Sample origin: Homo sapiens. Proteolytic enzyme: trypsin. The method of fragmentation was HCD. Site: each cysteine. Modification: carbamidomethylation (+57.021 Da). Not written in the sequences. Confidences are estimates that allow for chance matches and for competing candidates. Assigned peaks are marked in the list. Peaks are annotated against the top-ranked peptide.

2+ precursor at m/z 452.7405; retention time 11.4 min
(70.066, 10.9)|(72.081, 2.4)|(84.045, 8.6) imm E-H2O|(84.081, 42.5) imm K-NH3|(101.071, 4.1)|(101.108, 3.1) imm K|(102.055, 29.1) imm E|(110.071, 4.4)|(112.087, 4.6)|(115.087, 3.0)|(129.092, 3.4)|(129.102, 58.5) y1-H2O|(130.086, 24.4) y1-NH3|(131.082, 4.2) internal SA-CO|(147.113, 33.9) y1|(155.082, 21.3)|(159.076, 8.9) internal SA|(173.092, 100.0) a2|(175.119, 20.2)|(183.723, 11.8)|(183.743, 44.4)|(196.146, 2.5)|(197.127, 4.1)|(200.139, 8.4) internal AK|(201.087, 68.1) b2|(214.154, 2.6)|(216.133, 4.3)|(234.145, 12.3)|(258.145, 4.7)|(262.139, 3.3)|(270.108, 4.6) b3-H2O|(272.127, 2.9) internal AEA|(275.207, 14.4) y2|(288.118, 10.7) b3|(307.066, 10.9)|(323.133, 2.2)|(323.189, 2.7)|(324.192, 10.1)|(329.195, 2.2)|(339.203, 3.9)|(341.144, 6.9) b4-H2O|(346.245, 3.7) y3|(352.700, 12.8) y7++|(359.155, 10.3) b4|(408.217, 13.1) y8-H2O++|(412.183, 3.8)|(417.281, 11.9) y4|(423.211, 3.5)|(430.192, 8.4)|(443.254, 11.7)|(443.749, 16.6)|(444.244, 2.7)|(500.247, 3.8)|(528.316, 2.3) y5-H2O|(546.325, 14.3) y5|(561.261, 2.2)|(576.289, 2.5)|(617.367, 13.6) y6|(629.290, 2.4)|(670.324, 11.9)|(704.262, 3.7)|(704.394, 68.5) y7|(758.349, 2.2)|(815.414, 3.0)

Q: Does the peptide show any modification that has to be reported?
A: The answer is no.

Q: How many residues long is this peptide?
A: Peptide length = 9 residues.

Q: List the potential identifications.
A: AESAEAAKK (near certain)